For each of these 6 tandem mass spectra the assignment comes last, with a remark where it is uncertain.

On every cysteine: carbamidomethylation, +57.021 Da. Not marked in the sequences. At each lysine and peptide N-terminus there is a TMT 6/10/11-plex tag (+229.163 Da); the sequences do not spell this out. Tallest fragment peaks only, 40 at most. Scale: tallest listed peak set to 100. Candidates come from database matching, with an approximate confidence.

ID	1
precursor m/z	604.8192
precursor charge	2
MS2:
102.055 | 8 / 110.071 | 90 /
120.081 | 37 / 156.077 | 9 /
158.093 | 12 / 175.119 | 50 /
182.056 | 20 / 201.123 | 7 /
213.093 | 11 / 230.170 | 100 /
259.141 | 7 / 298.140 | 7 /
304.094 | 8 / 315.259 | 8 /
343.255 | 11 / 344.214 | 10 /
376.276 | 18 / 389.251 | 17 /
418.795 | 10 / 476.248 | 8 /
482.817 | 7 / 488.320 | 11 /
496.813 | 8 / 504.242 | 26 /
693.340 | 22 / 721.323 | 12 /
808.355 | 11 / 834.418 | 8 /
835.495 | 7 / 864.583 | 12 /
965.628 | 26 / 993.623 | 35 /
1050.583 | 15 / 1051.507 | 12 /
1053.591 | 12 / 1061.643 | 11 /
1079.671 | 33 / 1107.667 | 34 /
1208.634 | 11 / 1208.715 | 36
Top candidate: MMNDSILR - 0.90
Theoretical neutral mass: 1207.6256 Da
Annotated peaks:
  230.170 tag ion
  175.119 y1
  721.323 b4
  158.093 y1-NH3
  808.355 b5
  1208.634 precursor
  488.320 y4

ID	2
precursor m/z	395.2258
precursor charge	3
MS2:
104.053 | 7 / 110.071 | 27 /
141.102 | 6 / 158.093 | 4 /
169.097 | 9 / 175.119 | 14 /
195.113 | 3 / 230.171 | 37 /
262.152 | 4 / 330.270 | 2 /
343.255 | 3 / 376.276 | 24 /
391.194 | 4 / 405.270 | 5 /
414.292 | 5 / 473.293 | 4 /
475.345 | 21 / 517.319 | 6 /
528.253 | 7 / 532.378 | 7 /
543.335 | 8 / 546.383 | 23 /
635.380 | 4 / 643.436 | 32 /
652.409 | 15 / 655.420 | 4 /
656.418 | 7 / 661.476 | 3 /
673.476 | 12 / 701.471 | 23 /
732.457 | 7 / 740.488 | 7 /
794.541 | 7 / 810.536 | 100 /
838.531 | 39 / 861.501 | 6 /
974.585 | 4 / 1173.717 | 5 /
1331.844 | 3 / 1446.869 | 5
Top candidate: IAEIHESR - 0.99
Theoretical neutral mass: 1182.6560 Da
Annotated peaks:
  230.171 tag ion
  110.071 immonium H
  175.119 y1
  543.335 b3
  656.418 b4
  528.253 y4
  414.292 b2
  158.093 y1-NH3
  391.194 y3
  262.152 y2
  343.255 b1

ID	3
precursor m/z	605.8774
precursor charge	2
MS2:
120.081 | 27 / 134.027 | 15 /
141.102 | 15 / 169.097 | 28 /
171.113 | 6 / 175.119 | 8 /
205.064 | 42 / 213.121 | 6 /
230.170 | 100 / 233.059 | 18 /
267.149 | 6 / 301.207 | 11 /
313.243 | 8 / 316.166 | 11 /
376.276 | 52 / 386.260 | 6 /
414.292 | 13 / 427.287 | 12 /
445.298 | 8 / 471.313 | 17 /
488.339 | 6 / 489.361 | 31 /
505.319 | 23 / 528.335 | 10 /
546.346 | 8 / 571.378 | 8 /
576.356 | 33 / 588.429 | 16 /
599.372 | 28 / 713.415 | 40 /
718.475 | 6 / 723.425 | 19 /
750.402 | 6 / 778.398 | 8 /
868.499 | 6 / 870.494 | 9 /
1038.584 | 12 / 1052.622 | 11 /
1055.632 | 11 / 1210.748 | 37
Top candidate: IQALNGPLR - 0.90
Theoretical neutral mass: 1209.7396 Da
Annotated peaks:
  230.170 tag ion
  1210.748 precursor
  723.425 y7-NH3
  471.313 b2
  175.119 y1
  868.499 y8

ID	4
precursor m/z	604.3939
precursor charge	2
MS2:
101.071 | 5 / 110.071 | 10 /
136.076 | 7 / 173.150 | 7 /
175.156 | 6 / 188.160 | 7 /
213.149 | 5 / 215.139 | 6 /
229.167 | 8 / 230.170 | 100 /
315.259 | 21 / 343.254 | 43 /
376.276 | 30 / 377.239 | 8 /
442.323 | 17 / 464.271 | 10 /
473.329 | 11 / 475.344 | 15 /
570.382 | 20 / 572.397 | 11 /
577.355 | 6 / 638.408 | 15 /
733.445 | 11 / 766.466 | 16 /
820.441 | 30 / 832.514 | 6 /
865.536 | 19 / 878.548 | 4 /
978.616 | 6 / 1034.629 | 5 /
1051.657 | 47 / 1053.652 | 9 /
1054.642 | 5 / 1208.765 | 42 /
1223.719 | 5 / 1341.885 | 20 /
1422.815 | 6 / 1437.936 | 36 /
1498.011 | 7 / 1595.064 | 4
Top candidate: LVGAYVK - 0.55 / LGVAYVK - 0.20 / something else - 0.25
Two adjacent residues could be the other way round.
Annotated peaks, taking the likeliest candidate:
  230.170 tag ion
  343.254 b1
  376.276 y1
  315.259 a1
  570.382 b4
  865.536 y6
  442.323 b2
  766.466 y5
  475.344 y2
  638.408 y3
  733.445 b5
  136.076 immonium Y
  832.514 b6

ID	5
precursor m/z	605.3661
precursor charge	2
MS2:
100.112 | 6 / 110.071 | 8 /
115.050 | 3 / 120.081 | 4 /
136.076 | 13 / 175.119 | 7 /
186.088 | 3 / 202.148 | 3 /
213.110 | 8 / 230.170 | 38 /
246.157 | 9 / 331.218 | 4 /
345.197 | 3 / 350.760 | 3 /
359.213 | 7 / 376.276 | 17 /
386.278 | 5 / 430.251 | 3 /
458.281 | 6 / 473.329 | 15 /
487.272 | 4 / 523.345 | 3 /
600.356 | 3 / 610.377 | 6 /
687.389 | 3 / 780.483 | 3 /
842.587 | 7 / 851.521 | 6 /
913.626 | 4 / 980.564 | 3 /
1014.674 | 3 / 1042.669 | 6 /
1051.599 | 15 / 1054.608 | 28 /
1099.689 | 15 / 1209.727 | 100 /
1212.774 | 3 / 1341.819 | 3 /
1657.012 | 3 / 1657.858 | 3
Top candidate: EAGLSFK - 0.99
Theoretical neutral mass: 1208.7171 Da
Annotated peaks:
  1209.727 precursor
  230.170 tag ion
  376.276 y1
  359.213 b1
  851.521 y6
  610.377 y3
  331.218 a1
  487.272 b3
  120.081 immonium F
  687.389 b5
  523.345 y2
  600.356 b4
  780.483 y5
  430.251 b2

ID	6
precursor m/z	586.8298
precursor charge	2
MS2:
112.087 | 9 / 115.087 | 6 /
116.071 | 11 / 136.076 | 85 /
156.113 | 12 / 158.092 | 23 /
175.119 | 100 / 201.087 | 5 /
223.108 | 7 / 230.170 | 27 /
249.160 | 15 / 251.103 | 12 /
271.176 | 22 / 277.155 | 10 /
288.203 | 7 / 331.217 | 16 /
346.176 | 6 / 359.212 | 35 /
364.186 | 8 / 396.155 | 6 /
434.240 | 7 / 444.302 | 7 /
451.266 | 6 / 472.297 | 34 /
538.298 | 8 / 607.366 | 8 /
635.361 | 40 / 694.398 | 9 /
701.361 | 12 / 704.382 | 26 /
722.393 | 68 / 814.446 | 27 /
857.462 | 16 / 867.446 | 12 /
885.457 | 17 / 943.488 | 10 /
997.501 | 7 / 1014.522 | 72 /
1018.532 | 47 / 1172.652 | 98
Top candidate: ELYSYLR - 0.99
Theoretical neutral mass: 1171.6440 Da
Annotated peaks:
  175.119 y1
  1172.652 precursor
  136.076 immonium Y
  722.393 b4
  635.361 b3
  359.212 b1
  472.297 b2
  814.446 y6
  230.170 tag ion
  704.382 b4-H2O
  158.092 y1-NH3
  271.176 y2-NH3
  885.457 b5
  857.462 a5
  331.217 a1
  249.160 internal LY-CO
  251.103 internal YS
  867.446 b5-H2O
  701.361 y5
  277.155 internal LY
  694.398 a4
  112.087 immonium R-NH3
  364.186 internal LYS
  538.298 y4
  607.366 a3
  444.302 a2
  434.240 y3-NH3
  223.108 internal YS-CO
  288.203 y2
  346.176 internal LYS-H2O
  451.266 y3

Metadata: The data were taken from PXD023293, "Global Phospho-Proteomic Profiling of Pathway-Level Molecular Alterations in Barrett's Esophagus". The sample was obtained from Homo sapiens. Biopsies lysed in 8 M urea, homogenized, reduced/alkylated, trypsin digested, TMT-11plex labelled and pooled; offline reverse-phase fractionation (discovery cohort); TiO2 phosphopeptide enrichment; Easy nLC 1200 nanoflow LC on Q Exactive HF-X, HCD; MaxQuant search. For digestion, trypsin was used. MS/MS acquired on Q Exactive HF-X. Processing: isotope clusters collapsed and converted to charge 1; other peaks left as measured.